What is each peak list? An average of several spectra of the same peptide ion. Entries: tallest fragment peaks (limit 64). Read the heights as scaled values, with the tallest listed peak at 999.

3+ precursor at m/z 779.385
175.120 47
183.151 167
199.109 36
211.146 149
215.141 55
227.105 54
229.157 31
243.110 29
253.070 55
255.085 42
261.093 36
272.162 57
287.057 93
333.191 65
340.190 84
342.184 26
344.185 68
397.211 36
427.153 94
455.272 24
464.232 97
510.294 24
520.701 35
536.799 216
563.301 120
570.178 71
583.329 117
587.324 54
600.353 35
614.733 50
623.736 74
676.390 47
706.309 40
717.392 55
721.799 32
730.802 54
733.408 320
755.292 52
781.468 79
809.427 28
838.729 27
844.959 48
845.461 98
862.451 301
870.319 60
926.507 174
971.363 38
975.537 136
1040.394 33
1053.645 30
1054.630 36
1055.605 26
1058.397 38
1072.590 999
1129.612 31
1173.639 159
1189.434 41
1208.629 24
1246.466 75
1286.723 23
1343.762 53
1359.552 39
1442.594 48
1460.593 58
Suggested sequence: NGKC[+57.0215]VDTSMGLTPLEGLVMGTR, 0.99
Share of listed intensity explained: 59%; Bonds covered: 11 of 21; Order not fixed by the main ion series: N1-G10, G20-T21
Peak identities:
y1	175.12
internal PL-CO	183.15
internal TP	199.11
internal PL	211.15
internal LT	215.14
internal GLT	272.16
y3	333.19
internal PLE	340.19
internal PLEG	397.21
y4	464.23
internal PLEGL	510.29
y10++	536.80
y5	563.30
y11++	587.32
y6	676.39
y7	733.41
y8	862.45
y9	975.54
y10	1072.59
y11	1173.64
y12	1286.72

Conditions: The sample was sourced from Escherichia coli. Fragmentation was done with HCD.